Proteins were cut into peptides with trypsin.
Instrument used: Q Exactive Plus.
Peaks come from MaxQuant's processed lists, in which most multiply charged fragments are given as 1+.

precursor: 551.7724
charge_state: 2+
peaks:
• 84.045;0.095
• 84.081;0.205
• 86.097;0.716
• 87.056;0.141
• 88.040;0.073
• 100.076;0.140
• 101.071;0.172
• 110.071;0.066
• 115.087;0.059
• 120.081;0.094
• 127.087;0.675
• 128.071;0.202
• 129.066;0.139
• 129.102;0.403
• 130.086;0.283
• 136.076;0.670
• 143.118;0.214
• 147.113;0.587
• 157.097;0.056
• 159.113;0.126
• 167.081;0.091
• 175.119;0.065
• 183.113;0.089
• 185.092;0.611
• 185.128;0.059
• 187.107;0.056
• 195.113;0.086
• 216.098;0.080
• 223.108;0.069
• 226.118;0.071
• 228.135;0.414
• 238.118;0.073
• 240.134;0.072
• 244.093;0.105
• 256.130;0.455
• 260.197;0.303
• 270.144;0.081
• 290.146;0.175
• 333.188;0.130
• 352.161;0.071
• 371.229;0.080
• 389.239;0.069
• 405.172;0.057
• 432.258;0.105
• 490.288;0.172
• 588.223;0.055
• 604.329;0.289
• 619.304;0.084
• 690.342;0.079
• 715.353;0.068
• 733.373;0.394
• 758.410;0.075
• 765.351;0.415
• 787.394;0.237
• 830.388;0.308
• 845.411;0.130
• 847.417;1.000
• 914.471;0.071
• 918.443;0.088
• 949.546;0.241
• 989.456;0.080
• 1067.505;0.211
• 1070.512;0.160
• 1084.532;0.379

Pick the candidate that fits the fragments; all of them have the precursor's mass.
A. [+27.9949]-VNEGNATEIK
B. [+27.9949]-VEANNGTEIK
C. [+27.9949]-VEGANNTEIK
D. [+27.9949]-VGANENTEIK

Option D. Ion types: b and y; matched: 5 for A, 5 for B, 6 for C and 10 for D.

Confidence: probable, 90%
What each peak is: 847.417 y7 | 86.097 L/I immonium | 185.092 b2 | 147.113 y1 | 256.130 b3 | 228.135 a3 | 129.102 y1-H2O | 733.373 y6 | 830.388 y7-NH3 | 260.197 y2 | 604.329 y5 | 130.086 y1-NH3 | 84.081 K-NH3 immonium | 128.071 b1 | 101.071 GA-CO internal | 490.288 y4 | 87.056 N immonium | 100.076 a1 | 129.066 GA internal | 244.093 NE internal | 84.045 E-H2O immonium | 167.081 b2-H2O | 216.098 NT internal | 371.229 y3-H2O | 238.118 b3-H2O | 352.161 b4-H2O | 389.239 y3 | 157.097 a2